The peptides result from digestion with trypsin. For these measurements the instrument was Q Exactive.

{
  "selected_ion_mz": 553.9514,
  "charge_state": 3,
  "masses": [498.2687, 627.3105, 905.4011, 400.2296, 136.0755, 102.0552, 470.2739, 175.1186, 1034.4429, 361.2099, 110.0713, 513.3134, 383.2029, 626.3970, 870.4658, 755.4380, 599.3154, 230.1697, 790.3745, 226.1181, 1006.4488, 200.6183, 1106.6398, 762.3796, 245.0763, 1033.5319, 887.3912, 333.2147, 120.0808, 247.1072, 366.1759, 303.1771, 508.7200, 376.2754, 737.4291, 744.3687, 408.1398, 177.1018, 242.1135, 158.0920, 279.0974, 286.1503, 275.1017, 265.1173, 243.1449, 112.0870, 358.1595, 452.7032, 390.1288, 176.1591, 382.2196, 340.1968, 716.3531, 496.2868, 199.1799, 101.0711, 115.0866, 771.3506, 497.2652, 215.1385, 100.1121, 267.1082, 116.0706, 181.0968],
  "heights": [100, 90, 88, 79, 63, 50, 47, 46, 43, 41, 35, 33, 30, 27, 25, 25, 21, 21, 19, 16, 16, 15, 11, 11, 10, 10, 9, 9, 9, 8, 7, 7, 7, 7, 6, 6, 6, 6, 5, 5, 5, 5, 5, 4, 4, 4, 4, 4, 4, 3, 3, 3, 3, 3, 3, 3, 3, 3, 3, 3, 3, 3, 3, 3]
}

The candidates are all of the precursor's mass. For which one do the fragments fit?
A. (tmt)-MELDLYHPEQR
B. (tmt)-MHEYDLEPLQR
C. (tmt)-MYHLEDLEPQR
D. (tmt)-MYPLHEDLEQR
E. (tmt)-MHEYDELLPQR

Final answer: E, (tmt)-MHEYDELLPQR. Per candidate, the matched b and y ions number 3 for A, 11 for B, 5 for C, 3 for D and 15 for E.

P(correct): 0.99
Matched peaks: 175.1186 = y1; 303.1771 = y2; 400.2296 = y3; 200.6183 = y3²⁺; 513.3134 = y4; 626.3970 = y5; 755.4380 = y6; 870.4658 = y7; 1033.5319 = y8; 361.2099 = b1; 498.2687 = b2; 627.3105 = b3; 790.3745 = b4; 905.4011 = b5; 1034.4429 = b6; 158.0920 = y1-NH3; 286.1503 = y2-NH3; 382.2196 = y3-H2O; 383.2029 = y3-NH3; 496.2868 = y4-NH3; 737.4291 = y6-H2O; 887.3912 = b5-H2O; 508.7200 = b6-H2O²⁺; 333.2147 = a1; 470.2739 = a2; 599.3154 = a3; 762.3796 = a4; 1006.4488 = a6; 226.1181 = int(PQ); 245.0763 = int(DE); 267.1082 = int(HE); 279.0974 = int(YD); 358.1595 = int(DEL); 390.1288 = int(EYD-H2O); 408.1398 = int(EYD); 101.0711 = immonium Q; 102.0552 = immonium E; 110.0713 = immonium H; 112.0870 = immonium R-NH3; 136.0755 = immonium Y; 230.1697 = cleaved tag